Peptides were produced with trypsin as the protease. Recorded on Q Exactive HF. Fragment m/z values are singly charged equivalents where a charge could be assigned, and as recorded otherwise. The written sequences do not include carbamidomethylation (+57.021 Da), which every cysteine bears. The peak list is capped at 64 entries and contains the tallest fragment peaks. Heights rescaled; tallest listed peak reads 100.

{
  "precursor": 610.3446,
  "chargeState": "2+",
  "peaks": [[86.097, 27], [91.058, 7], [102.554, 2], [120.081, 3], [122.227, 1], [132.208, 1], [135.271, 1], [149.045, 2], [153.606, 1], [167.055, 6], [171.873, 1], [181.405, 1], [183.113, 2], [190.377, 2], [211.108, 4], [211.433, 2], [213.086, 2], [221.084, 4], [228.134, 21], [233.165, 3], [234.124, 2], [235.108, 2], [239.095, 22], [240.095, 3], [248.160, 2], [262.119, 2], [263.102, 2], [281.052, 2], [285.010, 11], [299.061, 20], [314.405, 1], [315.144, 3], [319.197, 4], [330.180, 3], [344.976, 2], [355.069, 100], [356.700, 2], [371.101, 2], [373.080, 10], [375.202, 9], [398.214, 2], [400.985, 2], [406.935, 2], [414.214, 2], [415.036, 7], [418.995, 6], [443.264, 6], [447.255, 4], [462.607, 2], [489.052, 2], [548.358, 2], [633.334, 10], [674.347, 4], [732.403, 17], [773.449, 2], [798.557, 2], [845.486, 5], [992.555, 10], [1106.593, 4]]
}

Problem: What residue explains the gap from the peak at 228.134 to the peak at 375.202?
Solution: Gap of 147.068 observed, consistent with residue mass 147.068 for phenylalanine (F).

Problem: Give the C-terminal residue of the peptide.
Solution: Lysine, symbol K.

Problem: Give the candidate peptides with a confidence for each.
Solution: INFIVWQATK (secure)

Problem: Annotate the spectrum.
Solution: y_2 (248.160) | y_3 (319.197) | y_4 (447.255) | y_5 (633.334) | y_6 (732.403) | y_7 (845.486) | y_8 (992.555) | y_9 (1106.593) | b_2 (228.134) | b_3 (375.202) | b_2-NH3 (211.108) | int VWQ (414.214) | immonium L/I (86.097) | immonium F (120.081)